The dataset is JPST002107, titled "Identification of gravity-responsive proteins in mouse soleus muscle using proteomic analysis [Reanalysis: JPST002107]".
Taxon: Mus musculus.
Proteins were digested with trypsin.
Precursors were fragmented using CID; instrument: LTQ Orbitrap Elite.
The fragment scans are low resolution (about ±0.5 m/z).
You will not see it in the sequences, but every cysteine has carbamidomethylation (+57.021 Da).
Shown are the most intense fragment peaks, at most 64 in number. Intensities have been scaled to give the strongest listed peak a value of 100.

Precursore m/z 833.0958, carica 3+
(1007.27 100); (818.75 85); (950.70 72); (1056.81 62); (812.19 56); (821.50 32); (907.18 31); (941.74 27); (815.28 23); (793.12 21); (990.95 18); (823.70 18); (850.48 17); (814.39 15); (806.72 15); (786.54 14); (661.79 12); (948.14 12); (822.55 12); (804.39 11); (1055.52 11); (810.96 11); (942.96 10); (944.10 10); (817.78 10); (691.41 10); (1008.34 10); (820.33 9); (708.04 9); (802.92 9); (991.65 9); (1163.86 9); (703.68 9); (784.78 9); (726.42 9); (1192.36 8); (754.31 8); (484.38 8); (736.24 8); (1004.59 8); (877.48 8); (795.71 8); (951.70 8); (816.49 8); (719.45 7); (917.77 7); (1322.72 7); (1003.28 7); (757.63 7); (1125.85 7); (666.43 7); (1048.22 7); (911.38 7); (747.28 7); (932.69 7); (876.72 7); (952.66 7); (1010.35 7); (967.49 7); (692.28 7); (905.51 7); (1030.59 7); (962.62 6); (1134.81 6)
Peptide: IGDVVLSIDGISAQGMTHLEAQNK isolated at M+1, 60% / IGDVVLSIDGISAQGMTHLEAQN(+0.98)K, 15% / IGDVVLSIDGISAQGMTHLEAQ(+0.98)NK, 5%
Precursor neutral mass: 2496.266 Da (M+1 peak)
Ions assigned, taking the likeliest candidate:
484.38	b5
666.43	b7-H2O
708.04	y13^2
793.12	y15^2
850.48	y16^2
907.18	y17^2
950.70	y18^2
1007.27	y19^2
1056.81	y20^2
1163.86	y22^2
1192.36	y23^2